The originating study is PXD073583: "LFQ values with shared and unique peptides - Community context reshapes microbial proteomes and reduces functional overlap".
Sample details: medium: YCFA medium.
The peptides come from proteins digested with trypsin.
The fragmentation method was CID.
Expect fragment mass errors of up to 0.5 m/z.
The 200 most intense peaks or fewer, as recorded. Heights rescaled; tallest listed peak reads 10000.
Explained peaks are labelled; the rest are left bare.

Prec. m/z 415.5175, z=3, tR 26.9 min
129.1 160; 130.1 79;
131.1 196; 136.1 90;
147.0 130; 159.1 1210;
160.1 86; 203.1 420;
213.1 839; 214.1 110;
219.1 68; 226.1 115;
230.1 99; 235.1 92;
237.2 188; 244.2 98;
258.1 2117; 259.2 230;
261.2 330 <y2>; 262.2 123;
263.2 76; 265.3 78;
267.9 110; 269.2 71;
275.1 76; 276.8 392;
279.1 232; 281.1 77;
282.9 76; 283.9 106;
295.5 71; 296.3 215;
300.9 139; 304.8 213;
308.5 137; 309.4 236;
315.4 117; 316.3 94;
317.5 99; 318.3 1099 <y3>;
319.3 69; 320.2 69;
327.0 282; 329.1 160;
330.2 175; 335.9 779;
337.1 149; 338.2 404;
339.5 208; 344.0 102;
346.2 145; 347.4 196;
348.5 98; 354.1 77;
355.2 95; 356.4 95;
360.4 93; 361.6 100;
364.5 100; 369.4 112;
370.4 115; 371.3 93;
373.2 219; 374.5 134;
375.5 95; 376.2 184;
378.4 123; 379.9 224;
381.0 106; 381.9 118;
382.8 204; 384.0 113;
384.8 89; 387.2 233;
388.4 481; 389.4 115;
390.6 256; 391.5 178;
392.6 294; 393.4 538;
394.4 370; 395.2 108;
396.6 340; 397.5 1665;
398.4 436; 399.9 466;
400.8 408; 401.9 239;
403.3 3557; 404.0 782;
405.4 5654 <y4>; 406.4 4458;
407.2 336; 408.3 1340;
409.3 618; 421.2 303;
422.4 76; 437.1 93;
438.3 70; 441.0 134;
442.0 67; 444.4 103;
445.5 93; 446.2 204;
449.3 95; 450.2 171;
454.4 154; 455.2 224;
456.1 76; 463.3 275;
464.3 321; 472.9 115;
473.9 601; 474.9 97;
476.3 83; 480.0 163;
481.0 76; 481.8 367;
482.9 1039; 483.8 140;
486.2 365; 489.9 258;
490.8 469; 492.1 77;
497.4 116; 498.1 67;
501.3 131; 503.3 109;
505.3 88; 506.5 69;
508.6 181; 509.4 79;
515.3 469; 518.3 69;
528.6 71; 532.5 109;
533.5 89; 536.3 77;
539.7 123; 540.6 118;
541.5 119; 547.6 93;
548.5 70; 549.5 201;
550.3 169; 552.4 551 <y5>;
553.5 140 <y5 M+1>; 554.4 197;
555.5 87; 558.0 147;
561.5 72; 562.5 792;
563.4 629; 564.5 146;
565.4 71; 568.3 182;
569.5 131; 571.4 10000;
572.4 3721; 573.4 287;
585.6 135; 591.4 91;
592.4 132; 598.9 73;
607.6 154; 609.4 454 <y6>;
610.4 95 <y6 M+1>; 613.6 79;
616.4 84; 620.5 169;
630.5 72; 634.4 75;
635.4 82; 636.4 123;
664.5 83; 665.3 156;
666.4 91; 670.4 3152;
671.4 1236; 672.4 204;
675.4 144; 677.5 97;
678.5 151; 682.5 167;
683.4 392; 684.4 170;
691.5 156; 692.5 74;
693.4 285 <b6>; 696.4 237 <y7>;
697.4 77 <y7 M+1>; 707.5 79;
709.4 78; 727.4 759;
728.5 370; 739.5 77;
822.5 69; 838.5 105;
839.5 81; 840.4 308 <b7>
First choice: TYHM(ox)SGFSGNK, probability 99%
Mods: oxidation on M4 | Molecular formula: C53H77N15O18S | Mass error: +1.2 ppm | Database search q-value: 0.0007 | From protein: Arabinogalactan oligomer / maltooligosaccharide transport system substrate-binding protein (SAMN02745229_03142, A0A1M6BE07) | Protein positions: 324-334 | Protein's organism: Butyrivibrio fibrisolvens | Residues the ladder does not order: T1-M4, N10-K11